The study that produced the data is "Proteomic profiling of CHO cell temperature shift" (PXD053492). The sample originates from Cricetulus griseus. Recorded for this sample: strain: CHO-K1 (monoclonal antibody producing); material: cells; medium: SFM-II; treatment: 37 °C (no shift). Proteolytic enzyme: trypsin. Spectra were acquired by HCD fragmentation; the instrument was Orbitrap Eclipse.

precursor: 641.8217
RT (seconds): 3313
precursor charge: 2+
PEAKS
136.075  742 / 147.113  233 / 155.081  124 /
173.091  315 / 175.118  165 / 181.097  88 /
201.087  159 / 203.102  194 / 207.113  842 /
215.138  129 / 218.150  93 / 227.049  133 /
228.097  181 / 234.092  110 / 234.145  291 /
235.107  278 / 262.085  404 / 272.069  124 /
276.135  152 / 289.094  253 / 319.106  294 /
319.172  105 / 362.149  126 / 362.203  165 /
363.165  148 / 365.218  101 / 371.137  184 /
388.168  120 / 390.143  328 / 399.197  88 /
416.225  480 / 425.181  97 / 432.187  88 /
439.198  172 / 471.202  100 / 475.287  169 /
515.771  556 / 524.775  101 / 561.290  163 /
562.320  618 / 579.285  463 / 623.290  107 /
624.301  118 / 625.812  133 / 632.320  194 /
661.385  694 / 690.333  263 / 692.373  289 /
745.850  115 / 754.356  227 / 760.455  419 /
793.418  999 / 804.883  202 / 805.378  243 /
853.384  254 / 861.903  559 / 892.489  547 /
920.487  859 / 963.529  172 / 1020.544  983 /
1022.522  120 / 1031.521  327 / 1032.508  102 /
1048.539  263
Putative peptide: AYQC[+57.0215]VVSLQSK
Certainty: very strong, 99%
Modified residues: carbamidomethylation on C4
Formula: C55H91N15O18S
Theoretical neutral mass: 1281.6387 Da
Precursor mass error: -7.7 ppm
Intensity explained: 38%
Cleavages seen: 9 of 10
Order not shown by the fragments: A1-Y2
Labelled peaks: 136.075 (imm(Y)) | 147.113 (y1) | 207.113 (a2) | 234.145 (y2) | 235.107 (b2) | 362.203 (y3) | 363.165 (b3) | 388.168 (internal-QC[+57.0215]V) | 475.287 (y4) | 515.771 (y9-18^2) | 524.775 (y9^2) | 562.320 (y5) | 661.385 (y6) | 760.455 (y7) | 920.487 (y8) | 1031.521 (y9-17) | 1048.539 (y9)
Likely interfering peptide: TC[+57.0215]GAVTLYPSGR, charge 2, m/z 641.31; its peaks: 175.118 (y1) | 262.085 (b2) | 319.106 (b3) | 319.172 (y3) | 390.143 (b4) | 416.225 (y4) | 579.285 (y5) | 692.373 (y6) | 793.418 (y7) | 892.489 (y8) | 963.529 (y9) | 1020.544 (y10)